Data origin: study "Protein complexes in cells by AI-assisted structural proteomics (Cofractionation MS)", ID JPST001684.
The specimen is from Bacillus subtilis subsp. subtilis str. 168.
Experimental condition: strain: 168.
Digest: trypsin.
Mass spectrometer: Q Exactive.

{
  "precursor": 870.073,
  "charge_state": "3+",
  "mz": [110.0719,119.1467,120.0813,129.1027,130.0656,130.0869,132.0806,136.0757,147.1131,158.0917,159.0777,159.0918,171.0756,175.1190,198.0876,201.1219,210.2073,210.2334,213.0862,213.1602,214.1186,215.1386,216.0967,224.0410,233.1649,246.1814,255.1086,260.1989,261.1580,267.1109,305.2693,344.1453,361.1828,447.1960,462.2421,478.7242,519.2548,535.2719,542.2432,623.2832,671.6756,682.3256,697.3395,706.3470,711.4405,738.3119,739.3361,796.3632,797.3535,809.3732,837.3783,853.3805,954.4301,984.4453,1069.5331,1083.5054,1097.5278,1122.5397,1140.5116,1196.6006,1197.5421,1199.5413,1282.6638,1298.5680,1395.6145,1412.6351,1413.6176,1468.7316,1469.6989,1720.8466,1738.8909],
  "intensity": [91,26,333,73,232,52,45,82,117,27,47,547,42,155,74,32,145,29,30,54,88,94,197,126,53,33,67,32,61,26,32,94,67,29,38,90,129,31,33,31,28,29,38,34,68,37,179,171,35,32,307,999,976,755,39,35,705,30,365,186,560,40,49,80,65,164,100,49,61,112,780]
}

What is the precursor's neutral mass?
The value is 2607.197 Da, the product of (m/z − 1.00728) and 3.

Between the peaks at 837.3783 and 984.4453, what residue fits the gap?
The difference is 147.0670, which corresponds to phenylalanine (F), residue mass 147.0684.

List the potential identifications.
IDEHGADVFLVNTGWTGGGYGTGER
Probability: 0.99

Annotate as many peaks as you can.
mz,ion
175.12,y1
361.18,y3
519.25,y5
682.33,y6
739.34,y7
796.36,y8
853.38,y9
954.43,y10
1140.51,y11
1197.54,y12
1298.57,y13
1412.64,y14
623.28,b6
738.31,b7
837.38,b8
984.45,b9
1097.53,b10
1196.60,b11
706.35,b13(2+)
1468.73,b14
158.09,y1-NH3
1395.61,y14-NH3
697.34,b13-H2O(2+)
201.12,a2
1069.53,a10
159.08,TG internal
198.09,NT-H2O internal
213.16,LV internal
214.12,VN internal
216.10,NT internal
267.11,EH internal
110.07,immonium H
120.08,immonium F
136.08,immonium Y
159.09,immonium W

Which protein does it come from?
Phosphoenolpyruvate carboxykinase (ATP) (pckA, P54418), residues 414 to 438.

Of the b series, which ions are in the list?
b6, b7, b8, b9, b10, b11, b13 and b14.